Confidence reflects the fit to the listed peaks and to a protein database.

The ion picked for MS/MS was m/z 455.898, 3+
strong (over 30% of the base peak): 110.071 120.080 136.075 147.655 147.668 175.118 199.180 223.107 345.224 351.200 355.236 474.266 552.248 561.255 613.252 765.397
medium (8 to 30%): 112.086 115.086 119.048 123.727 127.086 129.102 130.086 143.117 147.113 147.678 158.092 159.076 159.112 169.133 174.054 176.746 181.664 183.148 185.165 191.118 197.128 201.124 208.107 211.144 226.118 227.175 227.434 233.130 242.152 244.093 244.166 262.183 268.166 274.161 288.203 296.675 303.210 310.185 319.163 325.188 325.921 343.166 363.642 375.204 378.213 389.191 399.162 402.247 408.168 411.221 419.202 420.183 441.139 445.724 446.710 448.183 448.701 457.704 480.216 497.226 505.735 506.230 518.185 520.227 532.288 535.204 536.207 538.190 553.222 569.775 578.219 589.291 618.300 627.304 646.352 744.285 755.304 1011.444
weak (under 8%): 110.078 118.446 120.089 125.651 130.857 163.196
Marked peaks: y1 175.118, y2 288.203, y3 345.224, y4 474.266, y5 613.252, y6 744.285, y7(2+) 408.168, y8(2+) 457.704, y9 1011.444, y9(2+) 506.230, b2 227.175, b3 355.236, y1-17 158.092, y6-18(2+) 363.642, y7-18(2+) 399.162, y8-18(2+) 448.701, y9-18(2+) 497.226, y10-18(2+) 561.255, a2 199.180, int(PVA) 268.166, int(QPV) 325.188, int(VAMD[Cation:Al]) 441.139, int(PVAMD[Cation:Al]) 538.190, R-17 immonium 112.086
Candidate peptides: {"LIQPVAMDEGLR with an aluminium ion in place of three protons (+23.958 Da) (unlocalised)": 0.90}

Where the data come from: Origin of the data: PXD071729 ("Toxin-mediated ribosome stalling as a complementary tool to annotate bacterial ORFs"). The sample comes from Mycobacterium tuberculosis H37Rv. enzyme=trypsin. Instrument for these spectra: Orbitrap Eclipse.